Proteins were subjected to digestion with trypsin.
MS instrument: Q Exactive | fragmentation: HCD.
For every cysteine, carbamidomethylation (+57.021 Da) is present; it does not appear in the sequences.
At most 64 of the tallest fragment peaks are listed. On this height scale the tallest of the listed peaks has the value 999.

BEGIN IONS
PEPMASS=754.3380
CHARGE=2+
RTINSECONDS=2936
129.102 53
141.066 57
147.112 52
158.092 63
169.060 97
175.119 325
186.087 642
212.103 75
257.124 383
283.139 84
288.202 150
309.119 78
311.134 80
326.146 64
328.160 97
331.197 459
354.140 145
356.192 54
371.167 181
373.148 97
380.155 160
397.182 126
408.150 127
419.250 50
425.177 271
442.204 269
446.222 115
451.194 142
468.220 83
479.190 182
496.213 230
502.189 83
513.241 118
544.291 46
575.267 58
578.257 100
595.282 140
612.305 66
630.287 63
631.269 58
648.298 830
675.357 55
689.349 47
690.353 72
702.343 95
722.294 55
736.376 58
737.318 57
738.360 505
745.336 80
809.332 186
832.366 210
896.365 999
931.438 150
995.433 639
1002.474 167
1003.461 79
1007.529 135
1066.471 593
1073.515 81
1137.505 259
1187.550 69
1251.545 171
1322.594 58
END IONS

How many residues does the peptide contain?
Number of residues: 15.

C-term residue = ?
Lysine, written K.

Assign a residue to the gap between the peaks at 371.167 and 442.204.
The two peaks differ by 71.037; this matches alanine (A), residue mass 71.037.

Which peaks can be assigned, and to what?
[(147.112, "y1 +K"), (331.197, "y3 +PS"), (446.222, "y4 +D"), (575.267, "y5 +E"), (722.294, "y6 +M(ox)"), (809.332, "y7 +S"), (896.365, "y8 +S"), (995.433, "y9 +V"), (1066.471, "y10 +A"), (1137.505, "y11 +A"), (1251.545, "y12 +N"), (1322.594, "y13 +A"), (186.087, "b2 +AN"), (257.124, "b3 +A"), (371.167, "b4 +N"), (442.204, "b5 +A"), (513.241, "b6 +A"), (612.305, "b7 +V"), (129.102, "y1-H2O"), (832.366, "y8-CH4SO"), (931.438, "y9-CH4SO"), (1002.474, "y10-CH4SO"), (1073.515, "y11-CH4SO"), (1187.550, "y12-CH4SO"), (169.060, "b2-NH3"), (354.140, "b4-NH3"), (425.177, "b5-NH3"), (496.213, "b6-NH3"), (595.282, "b7-NH3"), (158.092, "a2"), (745.336, "parent-H2O++"), (328.160, "internal-ANAA"), (356.192, "internal-NAAV")]

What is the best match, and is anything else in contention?
ANANAAVSSM(ox)EDPSK (0.99)

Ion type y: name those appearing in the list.
y1, y3, y4, y5, y6, y7, y8, y9, y10, y11, y12 and y13.

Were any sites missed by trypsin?
None present.

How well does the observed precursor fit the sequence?
We calculate m/z 754.3383, so the error is -0.4 ppm.

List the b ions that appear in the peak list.
b2, b3, b4, b5, b6 and b7.